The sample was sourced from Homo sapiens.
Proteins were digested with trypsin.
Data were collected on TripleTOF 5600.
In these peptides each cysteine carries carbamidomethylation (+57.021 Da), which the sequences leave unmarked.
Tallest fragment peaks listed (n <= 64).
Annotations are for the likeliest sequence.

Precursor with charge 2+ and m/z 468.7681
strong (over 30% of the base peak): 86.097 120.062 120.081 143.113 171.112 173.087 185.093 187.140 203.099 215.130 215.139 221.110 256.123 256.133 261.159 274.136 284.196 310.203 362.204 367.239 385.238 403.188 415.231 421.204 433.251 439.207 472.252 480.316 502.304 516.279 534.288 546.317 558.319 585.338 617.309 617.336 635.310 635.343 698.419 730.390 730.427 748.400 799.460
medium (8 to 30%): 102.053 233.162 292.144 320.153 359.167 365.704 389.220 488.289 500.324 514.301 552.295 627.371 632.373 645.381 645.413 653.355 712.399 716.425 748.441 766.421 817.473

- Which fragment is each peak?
  b(4): 385.238
a(2): 143.113
y(2): 221.110
y(4)-H2O: 421.204
imm L/I: 86.097
y(1): 120.062
y(5)-H2O: 534.288
b(2): 171.112
b(3): 284.196
y(3)-H2O: 274.136
y(6)-H2O: 635.343
b(8)-H2O: 799.460
internal TLF: 362.204
b(4)-H2O: 367.239
b(5)-H2O: 480.316
imm F: 120.081
y(2)-H2O: 203.099
y(4): 439.207
b(7)-H2O: 698.419
y(7)-H2O: 748.400
b(7): 716.425
b(6)-H2O: 627.371
b(6): 645.381
y(1)-H2O: 102.053
y(5): 552.295
y(7): 766.421
b(8): 817.473
y(3): 292.144
y(6): 653.355

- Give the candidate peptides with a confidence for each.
  GLLTLFATT [confident, 99%]

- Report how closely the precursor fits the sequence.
  Error in ppm: -11.9 (calculated m/z 468.7737).

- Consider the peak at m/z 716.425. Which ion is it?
  For m/z 716.425, the assignment is b(7): the first 7 residues (GLLTLFA), charge 1+.

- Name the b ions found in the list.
  b2, b3, b4, b6, b7 and b8.